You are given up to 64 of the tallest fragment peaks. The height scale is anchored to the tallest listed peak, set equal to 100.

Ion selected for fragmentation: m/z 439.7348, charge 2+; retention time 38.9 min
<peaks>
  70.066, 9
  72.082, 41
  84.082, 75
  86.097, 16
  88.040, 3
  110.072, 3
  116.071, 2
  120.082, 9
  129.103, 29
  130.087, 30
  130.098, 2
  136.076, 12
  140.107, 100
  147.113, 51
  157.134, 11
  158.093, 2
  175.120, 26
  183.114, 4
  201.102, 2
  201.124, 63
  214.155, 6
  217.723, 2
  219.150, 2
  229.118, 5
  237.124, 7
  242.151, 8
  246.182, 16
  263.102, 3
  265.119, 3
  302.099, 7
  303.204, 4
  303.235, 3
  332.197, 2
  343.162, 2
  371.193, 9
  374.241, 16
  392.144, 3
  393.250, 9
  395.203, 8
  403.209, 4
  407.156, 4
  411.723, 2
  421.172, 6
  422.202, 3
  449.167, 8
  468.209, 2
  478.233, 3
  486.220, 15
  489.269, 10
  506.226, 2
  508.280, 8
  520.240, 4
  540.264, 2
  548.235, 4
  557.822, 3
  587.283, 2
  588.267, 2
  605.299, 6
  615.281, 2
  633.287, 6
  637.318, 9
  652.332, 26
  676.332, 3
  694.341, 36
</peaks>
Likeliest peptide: K(prop)GEDFVK (confidence 0.55); or (prop)-KGEDFVK (confidence 0.30)
The site of the modification is ambiguous.
Protein match: Malate dehydrogenase, mitochondrial (MDH2, P40926); Protein positions: 329-335; Organism: Homo sapiens
Matched peaks for the leading candidate: 72.082 (imm. V); 84.082 (imm. K-NH3); 88.040 (imm. D); 120.082 (imm. F); 129.103 (y1-H2O); 130.087 (y1-NH3); 147.113 (y1); 157.134 (a1); 214.155 (a2); 242.151 (b2); 246.182 (y2); 302.099 (GED internal); 371.193 (b3); 392.144 (EDF internal); 393.250 (y3); 449.167 (GEDF internal); 468.209 (b4-H2O); 486.220 (b4); 508.280 (y4); 605.299 (a5); 615.281 (b5-H2O); 633.287 (b5); 637.318 (y5); 676.332 (y6-H2O); 694.341 (y6)

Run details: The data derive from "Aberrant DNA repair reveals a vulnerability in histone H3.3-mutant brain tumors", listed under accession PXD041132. Derived from Homo sapiens. Digest: trypsin. The measurements used Q Exactive HF as the mass spectrometer and HCD for fragmentation.